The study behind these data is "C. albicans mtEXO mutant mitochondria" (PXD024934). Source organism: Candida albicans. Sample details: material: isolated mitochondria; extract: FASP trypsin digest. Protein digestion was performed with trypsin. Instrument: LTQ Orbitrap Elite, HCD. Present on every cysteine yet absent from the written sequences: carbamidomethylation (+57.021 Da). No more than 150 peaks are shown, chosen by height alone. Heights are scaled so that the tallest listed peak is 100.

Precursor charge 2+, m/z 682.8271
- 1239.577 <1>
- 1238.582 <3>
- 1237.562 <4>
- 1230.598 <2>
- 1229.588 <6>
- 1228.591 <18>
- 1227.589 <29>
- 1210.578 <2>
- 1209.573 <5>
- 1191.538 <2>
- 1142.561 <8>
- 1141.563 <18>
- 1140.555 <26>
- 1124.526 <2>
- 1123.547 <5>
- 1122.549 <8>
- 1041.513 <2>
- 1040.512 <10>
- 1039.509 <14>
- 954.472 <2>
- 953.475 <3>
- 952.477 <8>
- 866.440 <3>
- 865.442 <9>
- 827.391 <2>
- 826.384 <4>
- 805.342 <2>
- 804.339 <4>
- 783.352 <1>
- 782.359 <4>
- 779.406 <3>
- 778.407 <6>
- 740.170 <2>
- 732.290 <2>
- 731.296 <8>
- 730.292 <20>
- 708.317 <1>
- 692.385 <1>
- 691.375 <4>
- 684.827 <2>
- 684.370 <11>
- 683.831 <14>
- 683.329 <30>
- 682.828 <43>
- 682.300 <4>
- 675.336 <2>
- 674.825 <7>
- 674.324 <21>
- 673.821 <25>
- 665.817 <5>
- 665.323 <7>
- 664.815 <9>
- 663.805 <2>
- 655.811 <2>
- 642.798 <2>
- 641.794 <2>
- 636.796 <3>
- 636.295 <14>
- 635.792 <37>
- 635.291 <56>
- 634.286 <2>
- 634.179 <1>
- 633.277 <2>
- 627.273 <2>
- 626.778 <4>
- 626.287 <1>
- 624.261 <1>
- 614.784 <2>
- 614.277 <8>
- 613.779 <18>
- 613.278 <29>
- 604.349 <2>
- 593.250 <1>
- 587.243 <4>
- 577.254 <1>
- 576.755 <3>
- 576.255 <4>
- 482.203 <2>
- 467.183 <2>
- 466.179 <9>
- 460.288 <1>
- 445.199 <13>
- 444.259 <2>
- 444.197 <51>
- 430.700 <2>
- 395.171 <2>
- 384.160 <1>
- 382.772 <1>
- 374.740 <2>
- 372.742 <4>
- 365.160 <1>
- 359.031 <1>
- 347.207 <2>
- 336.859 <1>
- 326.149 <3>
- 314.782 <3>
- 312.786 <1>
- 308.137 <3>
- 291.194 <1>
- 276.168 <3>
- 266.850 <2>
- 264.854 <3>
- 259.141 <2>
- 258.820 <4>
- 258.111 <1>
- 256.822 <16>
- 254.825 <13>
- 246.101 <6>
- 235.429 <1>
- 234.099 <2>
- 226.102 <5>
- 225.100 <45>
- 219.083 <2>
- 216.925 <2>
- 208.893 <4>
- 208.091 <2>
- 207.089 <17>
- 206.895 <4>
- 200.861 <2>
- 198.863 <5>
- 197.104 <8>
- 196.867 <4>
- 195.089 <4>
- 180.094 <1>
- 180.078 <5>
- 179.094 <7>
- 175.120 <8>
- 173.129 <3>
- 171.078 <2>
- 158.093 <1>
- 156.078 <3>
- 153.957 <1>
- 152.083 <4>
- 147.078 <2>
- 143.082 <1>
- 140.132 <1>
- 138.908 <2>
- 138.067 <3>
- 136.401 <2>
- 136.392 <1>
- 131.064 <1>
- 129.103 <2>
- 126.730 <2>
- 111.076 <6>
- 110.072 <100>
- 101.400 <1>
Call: HSTSSSSSGSLATR
Estimated confidence: 99%
Not ruled out: none
Mass error: +5.0 ppm; Backbone bonds with an ion: 12 of 13; Protein match: GDP-mannose transporter (VRG4, Q5A477); Residues: 38-51; Measured neutral mass: 1363.640 Da; Stretches of unproven order: G9-S10
Marked peaks: 175.120: y1 | 276.168: y2 | 347.207: y3 | 460.288: y4 | 604.349: y6 | 691.375: y7 | 778.407: y8 | 865.442: y9 | 952.477: y10 | 1039.509: y11 | 1140.555: y12 | 1227.589: y13 | 225.100: b2 | 326.149: b3 | 587.243: b6 | 158.093: y1-NH3 | 259.141: y2-NH3 | 1122.549: y12-H2O | 1209.573: y13-H2O | 207.089: b2-H2O | 308.137: b3-H2O | 395.171: b4-H2O | 482.203: b5-H2O | 197.104: a2 | 673.821: p-H2O²⁺ | 682.828: p²⁺ | 110.072: Imm-H | 111.076: Imm-H iso1 | 208.091: b2-H2O iso1 | 226.102: b2 iso1 | 674.324: p-H2O²⁺ iso1 | 674.825: p-H2O²⁺ iso2 | 683.329: p²⁺ iso1 | 683.831: p²⁺ iso2 | 692.385: y7 iso1 | 779.406: y8 iso1 | 866.440: y9 iso1 | 953.475: y10 iso1 | 954.472: y10 iso2 | 1040.512: y11 iso1 | 1041.513: y11 iso2 | 1123.547: y12-H2O iso1 | 1141.563: y12 iso1 | 1142.561: y12 iso2 | 1210.578: y13-H2O iso1 | 1228.591: y13 iso1 | 1229.588: y13 iso2 | 1230.598: y13 iso3